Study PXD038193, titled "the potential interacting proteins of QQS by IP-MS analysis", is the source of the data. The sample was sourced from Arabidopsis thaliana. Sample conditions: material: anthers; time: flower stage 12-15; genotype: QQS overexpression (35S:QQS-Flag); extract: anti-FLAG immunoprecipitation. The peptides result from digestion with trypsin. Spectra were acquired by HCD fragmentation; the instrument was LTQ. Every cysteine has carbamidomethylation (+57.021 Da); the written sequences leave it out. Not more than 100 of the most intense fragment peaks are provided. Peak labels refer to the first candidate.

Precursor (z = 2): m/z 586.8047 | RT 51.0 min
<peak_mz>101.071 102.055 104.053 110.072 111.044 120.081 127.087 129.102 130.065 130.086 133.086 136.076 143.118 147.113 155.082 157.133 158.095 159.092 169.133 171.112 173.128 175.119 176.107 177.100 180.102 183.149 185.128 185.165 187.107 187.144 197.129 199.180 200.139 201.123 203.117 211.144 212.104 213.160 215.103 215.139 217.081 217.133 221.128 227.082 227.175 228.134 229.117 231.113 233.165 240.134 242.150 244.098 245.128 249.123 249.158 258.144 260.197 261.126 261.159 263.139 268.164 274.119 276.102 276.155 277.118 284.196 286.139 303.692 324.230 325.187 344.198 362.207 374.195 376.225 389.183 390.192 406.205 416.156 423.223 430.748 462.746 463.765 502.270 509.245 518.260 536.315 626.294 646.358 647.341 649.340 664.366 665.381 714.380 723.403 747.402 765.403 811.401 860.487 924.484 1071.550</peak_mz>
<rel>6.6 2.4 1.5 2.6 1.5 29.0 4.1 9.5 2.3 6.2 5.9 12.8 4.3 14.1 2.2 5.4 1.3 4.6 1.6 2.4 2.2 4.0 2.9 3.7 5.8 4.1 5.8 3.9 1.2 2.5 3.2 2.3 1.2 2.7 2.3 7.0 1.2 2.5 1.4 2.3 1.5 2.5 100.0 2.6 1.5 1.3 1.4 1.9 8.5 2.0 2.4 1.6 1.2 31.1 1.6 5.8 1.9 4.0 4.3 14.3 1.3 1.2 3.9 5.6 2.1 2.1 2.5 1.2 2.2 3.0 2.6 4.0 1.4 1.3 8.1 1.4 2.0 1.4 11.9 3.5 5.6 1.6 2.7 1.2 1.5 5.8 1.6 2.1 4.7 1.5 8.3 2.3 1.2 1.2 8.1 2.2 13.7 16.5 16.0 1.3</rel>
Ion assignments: y_1 +K (147.113), y_2 +E (276.155), y_3 +F (423.223), y_5 +QL (664.366), y_6 +M(ox) (811.401), y_6^2 (406.205), y_7 +L (924.484), y_7^2 (462.746), y_8 +F (1071.550), b_2 +TF (249.123), b_3 +L (362.207), b_4 +M(ox) (509.245), y_1-H2O (129.102), y_1-NH3 (130.086), y_2-H2O (258.144), y_5-H2O (646.358), y_5-NH3 (647.341), y_6-CH4SO (747.402), y_7-CH4SO (860.487), y_7-CH4SO^2 (430.748), b_2-H2O (231.113), b_3-H2O (344.198), a_2 (221.128), internal FL-CO (233.165), internal QL (242.150), internal LM(ox) (261.126), internal FL (261.159), internal M(ox)Q (276.102), internal FE (277.118), internal LM(ox)Q (389.183), internal LM(ox)QL (502.270), internal QLFE (518.260), Imm-Q (101.071), Imm-E (102.055), Imm-M (104.053), Imm-F (120.081)
Candidate: TFLM(ox)QLFEK, very strong, 99%
Molecular formula: C55H85N11O15S; Theoretical neutral mass: 1171.5947 Da; Error: +0.1 ppm; Explained intensity: 66%; Measured neutral mass: 1171.595 Da; Residues the ladder does not order: Q5-L6